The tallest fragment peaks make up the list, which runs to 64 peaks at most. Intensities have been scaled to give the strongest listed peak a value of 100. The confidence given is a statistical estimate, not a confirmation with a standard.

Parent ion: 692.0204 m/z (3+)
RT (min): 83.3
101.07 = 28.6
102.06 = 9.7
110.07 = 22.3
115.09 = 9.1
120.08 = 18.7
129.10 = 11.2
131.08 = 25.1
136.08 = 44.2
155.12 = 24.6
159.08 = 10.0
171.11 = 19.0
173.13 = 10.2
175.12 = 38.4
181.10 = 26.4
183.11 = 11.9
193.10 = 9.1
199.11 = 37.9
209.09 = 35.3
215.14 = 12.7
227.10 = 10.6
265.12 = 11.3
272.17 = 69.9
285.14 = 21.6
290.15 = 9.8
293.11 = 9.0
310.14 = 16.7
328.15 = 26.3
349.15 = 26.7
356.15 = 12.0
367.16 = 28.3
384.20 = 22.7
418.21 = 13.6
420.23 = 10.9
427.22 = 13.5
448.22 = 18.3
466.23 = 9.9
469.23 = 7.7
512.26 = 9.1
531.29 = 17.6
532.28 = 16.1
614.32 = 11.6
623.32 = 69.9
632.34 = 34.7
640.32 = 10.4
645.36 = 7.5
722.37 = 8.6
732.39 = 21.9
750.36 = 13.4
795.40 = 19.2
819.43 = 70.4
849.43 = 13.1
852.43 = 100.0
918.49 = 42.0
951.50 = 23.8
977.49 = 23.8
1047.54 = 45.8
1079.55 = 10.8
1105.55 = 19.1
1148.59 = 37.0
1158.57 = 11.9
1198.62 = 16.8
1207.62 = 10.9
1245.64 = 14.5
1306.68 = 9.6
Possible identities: {"EPGTVFHVQQVGYTLNER": 0.98}
Molecular formula: C92H140N26O29 | Cleavages seen: 12 of 17 | Organism: Candida albicans
Assigned peaks: 175.12 y1; 418.21 y3; 531.29 y4; 632.34 y5; 795.40 y6; 852.43 y7; 951.50 y8; 1079.55 y9; 1207.62 y10; 1306.68 y11; 722.37 y12++; 227.10 b2; 640.32 b12++; 209.09 b2-H2O; 367.16 b4-H2O; 466.23 b5-H2O; 750.36 b7-H2O; 849.43 b8-H2O; 977.49 b9-H2O; 1105.55 b10-H2O; 102.06 a1; 199.11 a2; 131.08 internal GT-CO; 159.08 internal GT; 215.14 internal TL; 265.12 internal YT; 285.14 internal FH; 384.20 internal VFH; 448.22 internal QVGY; 512.26 internal FHVQ; 101.07 Q immonium; 110.07 H immonium; 120.08 F immonium; 136.08 Y immonium

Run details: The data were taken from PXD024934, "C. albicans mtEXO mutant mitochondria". The analysed material came from Candida albicans. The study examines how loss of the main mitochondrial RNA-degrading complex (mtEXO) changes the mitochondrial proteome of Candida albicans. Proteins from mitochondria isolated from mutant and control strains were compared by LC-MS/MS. Isolated mitochondria; filter-aided sample preparation with trypsin digestion on 30 kDa spin filters; LC-MS/MS on an LTQ Orbitrap Elite. The sample: material: isolated mitochondria; extract: FASP trypsin digest. The enzyme used for digestion was trypsin. Acquisition: HCD on LTQ Orbitrap Elite.